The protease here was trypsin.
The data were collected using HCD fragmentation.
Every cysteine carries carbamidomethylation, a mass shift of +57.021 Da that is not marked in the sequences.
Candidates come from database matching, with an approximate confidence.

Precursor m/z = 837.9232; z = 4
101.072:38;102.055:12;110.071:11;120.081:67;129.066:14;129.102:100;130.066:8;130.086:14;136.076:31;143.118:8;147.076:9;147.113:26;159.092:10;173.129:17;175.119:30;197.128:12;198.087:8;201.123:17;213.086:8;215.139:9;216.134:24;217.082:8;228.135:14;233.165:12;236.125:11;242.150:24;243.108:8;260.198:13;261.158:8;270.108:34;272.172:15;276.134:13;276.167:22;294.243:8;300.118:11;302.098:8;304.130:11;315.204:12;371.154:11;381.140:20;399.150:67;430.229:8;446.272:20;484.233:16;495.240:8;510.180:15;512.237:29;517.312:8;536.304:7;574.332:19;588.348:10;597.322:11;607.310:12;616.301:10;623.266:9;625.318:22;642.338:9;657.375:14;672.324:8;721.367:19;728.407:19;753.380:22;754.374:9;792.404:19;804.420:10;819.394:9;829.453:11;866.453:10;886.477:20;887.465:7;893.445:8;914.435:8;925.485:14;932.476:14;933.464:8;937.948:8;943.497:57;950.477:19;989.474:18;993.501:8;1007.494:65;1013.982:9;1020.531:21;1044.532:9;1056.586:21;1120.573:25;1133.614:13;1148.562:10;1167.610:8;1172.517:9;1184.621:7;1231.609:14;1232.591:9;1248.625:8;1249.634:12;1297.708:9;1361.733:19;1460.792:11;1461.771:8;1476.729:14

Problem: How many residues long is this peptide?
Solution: Peptide length = 32 residues.

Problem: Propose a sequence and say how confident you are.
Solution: IFKGAASEQSETVQPGDEILQLGGTAM[+15.9949]QGLTR
How sure: secure, 99%

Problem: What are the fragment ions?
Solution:
  101.07 imm. Q
  102.06 imm. E
  120.08 imm. F
  175.12 y1
  228.14 int. LGG
  233.17 a2
  261.16 b2
  270.11 int. PGD
  276.17 y2
  302.10 int. GDE
  399.15 int. PGDE
  446.27 b4
  495.24 y10-H2O++
  512.24 int. PGDEI
  517.31 b5
  574.33 y5
  588.35 b6
  616.30 b12-H2O++
  625.32 b12++
  657.38 b7-H2O
  721.37 y6
  728.41 y7-CH4SO
  792.40 y7
  804.42 b8
  829.45 y8-CH4SO
  886.48 y9-CH4SO
  893.45 y8
  932.48 b9
  933.46 y9-NH3
  937.95 b18++
  943.50 y10-CH4SO
  950.48 y9
  989.47 y10-H2O
  1007.49 y10
  1056.59 y11-CH4SO
  1120.57 y11
  1148.56 b11
  1231.61 b12-H2O
  1232.59 b12-NH3
  1248.63 y12
  1249.63 y12 13C
  1361.73 y13
  1476.73 b14

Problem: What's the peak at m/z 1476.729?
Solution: The identity of the m/z 1476.729 peak is b14: the first 14 residues (IFKGAASEQSETVQ), charge 1+.